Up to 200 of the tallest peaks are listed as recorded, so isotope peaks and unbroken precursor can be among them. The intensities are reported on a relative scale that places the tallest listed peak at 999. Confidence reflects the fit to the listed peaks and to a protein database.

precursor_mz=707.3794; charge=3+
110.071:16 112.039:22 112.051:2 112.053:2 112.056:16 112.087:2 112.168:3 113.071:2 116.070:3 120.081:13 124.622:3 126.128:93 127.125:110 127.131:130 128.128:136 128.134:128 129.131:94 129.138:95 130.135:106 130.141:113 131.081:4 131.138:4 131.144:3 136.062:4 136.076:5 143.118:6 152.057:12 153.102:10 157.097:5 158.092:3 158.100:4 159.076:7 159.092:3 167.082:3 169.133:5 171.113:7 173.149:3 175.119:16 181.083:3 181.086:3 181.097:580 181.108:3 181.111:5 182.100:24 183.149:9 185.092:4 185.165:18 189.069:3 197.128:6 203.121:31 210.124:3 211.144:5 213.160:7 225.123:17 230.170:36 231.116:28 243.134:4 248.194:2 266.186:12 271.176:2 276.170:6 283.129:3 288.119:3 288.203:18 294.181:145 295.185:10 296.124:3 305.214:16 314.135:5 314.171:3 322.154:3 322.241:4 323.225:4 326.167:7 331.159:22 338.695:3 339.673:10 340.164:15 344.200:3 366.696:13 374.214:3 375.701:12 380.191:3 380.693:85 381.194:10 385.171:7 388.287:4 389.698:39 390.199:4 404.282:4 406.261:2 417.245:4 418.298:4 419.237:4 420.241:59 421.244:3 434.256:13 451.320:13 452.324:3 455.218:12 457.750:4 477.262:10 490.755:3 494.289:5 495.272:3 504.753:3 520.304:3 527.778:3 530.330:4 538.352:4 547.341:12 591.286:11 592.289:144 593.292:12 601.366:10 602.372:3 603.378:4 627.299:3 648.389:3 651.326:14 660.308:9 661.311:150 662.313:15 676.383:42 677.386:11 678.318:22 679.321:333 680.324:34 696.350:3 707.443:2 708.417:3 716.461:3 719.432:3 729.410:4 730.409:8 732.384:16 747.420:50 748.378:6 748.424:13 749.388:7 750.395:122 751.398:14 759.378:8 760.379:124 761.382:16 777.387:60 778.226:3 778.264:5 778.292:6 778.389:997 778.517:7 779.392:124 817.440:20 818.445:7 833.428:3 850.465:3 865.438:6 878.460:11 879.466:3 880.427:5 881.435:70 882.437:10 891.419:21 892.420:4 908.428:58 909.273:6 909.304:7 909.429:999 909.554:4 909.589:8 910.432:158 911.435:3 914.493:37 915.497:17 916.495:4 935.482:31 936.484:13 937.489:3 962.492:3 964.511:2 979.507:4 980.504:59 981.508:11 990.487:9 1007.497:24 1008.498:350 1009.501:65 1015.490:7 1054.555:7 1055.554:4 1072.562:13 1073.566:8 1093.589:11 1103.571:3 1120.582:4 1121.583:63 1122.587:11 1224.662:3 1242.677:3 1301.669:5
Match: [+304.2071]-ELEAMGLGTPSEAIEIR, probability 0.99
Elemental formula: C85[13C]7H155N21[15N]2O31S
Calculated mass: 2119.1156 Da
Precursor error: +0.4 ppm
Matched intensity: 34%
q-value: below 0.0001
Taxon: Homo sapiens
Neutral mass: 2119.116 Da
Residues whose order the peaks leave open: G8-T9
Matched peaks: 778.389 = y(15)-H2O 2+, 128.128 = reporter ion, 127.131 = reporter ion, 128.134 = reporter ion, 130.141 = reporter ion, 127.125 = reporter ion, 130.135 = reporter ion, 129.138 = reporter ion, 129.131 = reporter ion, 126.128 = reporter ion, 747.420 = b(4), 676.383 = b(3), 914.493 = y(8), 935.482 = b(6), 817.440 = y(7), 288.203 = y(2), 915.497 = y(8) 13C, 305.214 = intact tag, 175.119 = y(1), 434.256 = b(1), 936.484 = b(6) 13C, 1072.562 = y(10), 748.424 = b(4) 13C, 547.341 = b(2), 677.386 = b(3) 13C, 878.460 = b(5), 601.366 = y(5), 730.409 = y(6), 1073.566 = y(10) 13C, 385.171 = int PSEA, 1054.555 = y(10)-H2O, 818.445 = y(7) 13C, 314.135 = int PSE, 131.138 = reporter ion, 729.410 = b(4)-H2O, 1055.554 = y(10)-H2O 13C, 530.330 = y(4), 417.245 = y(3), 457.750 = y(8) 2+, 916.495 = y(8) 13C2, 937.489 = b(6) 13C2, 879.466 = b(5) 13C, 158.092 = y(1)-NH3, 1224.662 = y(12)-H2O, 131.144 = reporter ion, 648.389 = a(3), 1242.677 = y(12), 627.299 = int PSEAIE, 527.778 = y(10)-H2O 2+, 296.124 = int PSE-H2O, 602.372 = y(5) 13C, 288.119 = int SEA, 314.171 = int LEA, 850.465 = a(5), 406.261 = a(1), 112.087 = imm(R-NH3), 271.176 = y(2)-NH3

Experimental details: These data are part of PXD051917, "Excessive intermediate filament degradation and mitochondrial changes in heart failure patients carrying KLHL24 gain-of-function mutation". Organism: Homo sapiens. Digestion: trypsin. Instrument: Orbitrap Exploris 480 (fragmentation by HCD).